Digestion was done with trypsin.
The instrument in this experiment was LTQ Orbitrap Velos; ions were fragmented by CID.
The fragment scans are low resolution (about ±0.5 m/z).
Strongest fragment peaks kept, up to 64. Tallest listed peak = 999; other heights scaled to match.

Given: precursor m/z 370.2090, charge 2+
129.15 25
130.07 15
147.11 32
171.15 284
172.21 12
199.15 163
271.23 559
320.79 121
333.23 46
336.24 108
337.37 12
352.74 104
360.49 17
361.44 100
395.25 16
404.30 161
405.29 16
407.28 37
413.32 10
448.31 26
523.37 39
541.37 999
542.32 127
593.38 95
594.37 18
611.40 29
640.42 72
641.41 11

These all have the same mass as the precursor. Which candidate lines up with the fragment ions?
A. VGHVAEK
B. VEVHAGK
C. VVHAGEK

Answer: C

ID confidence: 99%
Marked peaks: 541.37 = y5+, 271.23 = y5++, 171.15 = a2+, 199.15 = b2+, 404.30 = y4+, 542.32 = y5+ isotope, 320.79 = y6++, 336.24 = b3+, 361.44 = parent-H2O++, 593.38 = b6+, 640.42 = y6+, 333.23 = y3+, 523.37 = y5-H2O+, 407.28 = b4+, 147.11 = y1+, 129.15 = y1-H2O+, 594.37 = b6+ isotope, 405.29 = y4+ isotope, 641.41 = y6+ isotope